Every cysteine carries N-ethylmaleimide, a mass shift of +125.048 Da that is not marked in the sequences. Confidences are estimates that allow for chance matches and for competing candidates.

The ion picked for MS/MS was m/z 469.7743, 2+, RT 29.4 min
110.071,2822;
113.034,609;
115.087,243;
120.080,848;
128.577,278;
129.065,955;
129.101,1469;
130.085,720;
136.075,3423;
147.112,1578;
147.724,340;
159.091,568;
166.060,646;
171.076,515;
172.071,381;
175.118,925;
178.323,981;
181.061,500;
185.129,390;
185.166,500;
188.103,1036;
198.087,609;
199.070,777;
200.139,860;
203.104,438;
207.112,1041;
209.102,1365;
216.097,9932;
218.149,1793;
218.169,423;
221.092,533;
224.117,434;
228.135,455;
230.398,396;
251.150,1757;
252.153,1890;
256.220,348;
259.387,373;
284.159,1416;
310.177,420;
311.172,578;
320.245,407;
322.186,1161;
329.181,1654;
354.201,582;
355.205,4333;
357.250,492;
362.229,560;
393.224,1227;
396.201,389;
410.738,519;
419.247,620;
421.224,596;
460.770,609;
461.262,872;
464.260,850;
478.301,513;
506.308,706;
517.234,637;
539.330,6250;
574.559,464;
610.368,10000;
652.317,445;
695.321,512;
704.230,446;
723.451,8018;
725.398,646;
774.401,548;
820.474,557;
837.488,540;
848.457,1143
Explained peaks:
m/z 147.112: y1 +K
m/z 218.149: y2 +A
m/z 355.205: y3 +H
m/z 539.330: y5 +AI
m/z 610.368: y6 +A
m/z 723.451: y7 +L
m/z 362.229: y7^2+
m/z 837.488: y8 +N
m/z 419.247: y8^2+
m/z 216.097: b2 +TN
m/z 329.181: b3 +L
m/z 129.101: y1-H2O
m/z 130.085: y1-NH3
m/z 200.139: y2-H2O
m/z 820.474: y8-NH3
m/z 410.738: y8-NH3^2+
m/z 198.087: b2-H2O
m/z 199.070: b2-NH3
m/z 311.172: b3-H2O
m/z 188.103: a2
m/z 460.770: p-H2O^2+
m/z 461.262: p-NH3^2+
m/z 185.129: int(LA)
m/z 209.102: int(HA)
m/z 228.135: int(NL)
m/z 251.150: int(IH)
m/z 322.186: int(AIH)
m/z 393.224: int(AAIH)
m/z 110.071: imm H
Sequence: TNLAAIHAK
Estimated confidence: confident, 99%
Runners-up: n/a
Precursor error: -0.5 ppm
Intensity explained: 69%
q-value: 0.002
Observed mass: 937.534 Da
Termini: one end was not made by the enzyme
Order not fixed by the main ion series: A5-I6

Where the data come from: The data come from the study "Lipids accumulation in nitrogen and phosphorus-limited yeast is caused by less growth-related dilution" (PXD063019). Organisms in this study: Yarrowia lipolytica and Rhodotorula toruloides. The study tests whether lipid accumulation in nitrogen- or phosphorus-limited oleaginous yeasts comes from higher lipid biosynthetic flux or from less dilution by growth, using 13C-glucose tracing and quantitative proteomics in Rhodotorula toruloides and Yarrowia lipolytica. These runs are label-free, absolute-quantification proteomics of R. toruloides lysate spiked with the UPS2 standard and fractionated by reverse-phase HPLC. The sample: strain: IFO0880; material: cells; method: label-free data-dependent acquisition, Orbitrap Fusion Lumos. Proteolysis: trypsin. Tandem mass spectra were obtained by HCD.